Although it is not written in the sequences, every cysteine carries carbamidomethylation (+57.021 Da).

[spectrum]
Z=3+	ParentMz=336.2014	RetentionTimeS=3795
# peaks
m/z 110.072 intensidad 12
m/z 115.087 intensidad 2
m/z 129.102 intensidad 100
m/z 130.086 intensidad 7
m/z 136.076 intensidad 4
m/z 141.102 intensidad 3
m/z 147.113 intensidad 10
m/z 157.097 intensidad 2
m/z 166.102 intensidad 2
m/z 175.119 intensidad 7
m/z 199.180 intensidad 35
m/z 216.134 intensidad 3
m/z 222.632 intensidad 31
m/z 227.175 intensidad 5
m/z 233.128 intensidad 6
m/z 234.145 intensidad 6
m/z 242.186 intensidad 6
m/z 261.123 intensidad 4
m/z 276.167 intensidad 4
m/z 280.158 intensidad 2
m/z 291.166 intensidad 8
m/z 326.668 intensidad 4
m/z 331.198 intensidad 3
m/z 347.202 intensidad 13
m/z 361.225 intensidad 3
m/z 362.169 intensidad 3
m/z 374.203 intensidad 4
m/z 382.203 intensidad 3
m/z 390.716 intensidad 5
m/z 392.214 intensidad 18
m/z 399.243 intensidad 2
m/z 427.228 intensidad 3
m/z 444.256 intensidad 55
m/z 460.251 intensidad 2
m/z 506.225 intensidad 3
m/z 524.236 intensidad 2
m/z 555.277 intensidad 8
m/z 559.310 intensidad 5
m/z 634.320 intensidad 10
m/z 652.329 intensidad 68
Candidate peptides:
1) LLKPYTGSK (firm)
PTMs: none
Formula: C47H79N11O13
Monoisotopic mass: 1005.5859 Da
Explained intensity: 68%
Bonds covered: 7 of 8
Organism: Homo sapiens
Precursor neutral mass: 1005.582 Da
Peak annotations: {"129.102": "y(1)-H2O", "130.086": "y(1)-NH3", "136.076": "immonium Y", "147.113": "y(1)", "199.180": "a(2)", "216.134": "y(2)-H2O", "227.175": "b(2)", "233.128": "int PY-CO", "234.145": "y(2)", "242.186": "int LK", "261.123": "int PY", "291.166": "y(3)", "326.668": "y(6)²⁺", "362.169": "int PYT", "374.203": "y(4)-H2O", "382.203": "y(7)-NH3²⁺", "390.716": "y(7)²⁺", "392.214": "y(4)", "506.225": "int PYTGS", "555.277": "y(5)", "634.320": "y(6)-H2O", "652.329": "y(6)"}

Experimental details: Taxonomy: Homo sapiens. Sample conditions: material: cell line; strain: PEO1. Protein cleavage by trypsin. Fragmentation = HCD.